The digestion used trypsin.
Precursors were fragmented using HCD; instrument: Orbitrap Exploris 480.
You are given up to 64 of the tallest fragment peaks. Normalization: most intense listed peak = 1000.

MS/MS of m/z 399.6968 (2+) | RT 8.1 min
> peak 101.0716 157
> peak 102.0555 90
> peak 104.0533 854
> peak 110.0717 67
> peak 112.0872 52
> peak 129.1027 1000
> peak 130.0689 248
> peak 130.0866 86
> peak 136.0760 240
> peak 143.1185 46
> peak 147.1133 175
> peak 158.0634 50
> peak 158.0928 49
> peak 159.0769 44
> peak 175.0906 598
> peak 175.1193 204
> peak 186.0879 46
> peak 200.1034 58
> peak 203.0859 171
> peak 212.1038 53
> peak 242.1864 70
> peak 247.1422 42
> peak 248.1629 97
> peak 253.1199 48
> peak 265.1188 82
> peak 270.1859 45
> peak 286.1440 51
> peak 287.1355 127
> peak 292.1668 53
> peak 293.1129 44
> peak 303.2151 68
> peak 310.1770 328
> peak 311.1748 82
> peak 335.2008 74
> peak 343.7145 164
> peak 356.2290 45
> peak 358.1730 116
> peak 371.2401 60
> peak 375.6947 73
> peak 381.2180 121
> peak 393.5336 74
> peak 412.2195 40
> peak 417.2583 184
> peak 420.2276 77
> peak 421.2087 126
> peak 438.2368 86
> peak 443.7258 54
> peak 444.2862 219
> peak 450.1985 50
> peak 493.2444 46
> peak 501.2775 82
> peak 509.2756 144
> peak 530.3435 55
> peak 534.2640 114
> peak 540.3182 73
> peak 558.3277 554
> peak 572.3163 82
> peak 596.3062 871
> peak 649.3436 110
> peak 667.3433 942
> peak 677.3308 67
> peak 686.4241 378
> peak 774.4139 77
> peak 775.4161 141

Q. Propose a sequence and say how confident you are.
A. MASAQYK (confidence 0.99)

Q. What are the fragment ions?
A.
immonium Q: 101.0716
immonium M: 104.0533
y1-18: 129.1027
y1-17: 130.0866
immonium Y: 136.0760
y1: 147.1133
internal AS: 159.0769
a2: 175.0906
internal AQ: 200.1034
b2: 203.0859
internal SAQ: 287.1355
y2-18: 292.1668
y2: 310.1770
internal ASAQ: 358.1730
y3-18: 420.2276
y3-17: 421.2087
y3: 438.2368
internal SAQY: 450.1985
y4: 509.2756
y5: 596.3062
y6: 667.3433

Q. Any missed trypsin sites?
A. No, none.

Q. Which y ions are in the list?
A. y1, y2, y3, y4, y5 and y6.

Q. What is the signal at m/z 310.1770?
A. The ion observed at m/z 310.1770 is y2. It represents the last 2 residues (YK), charge 1+.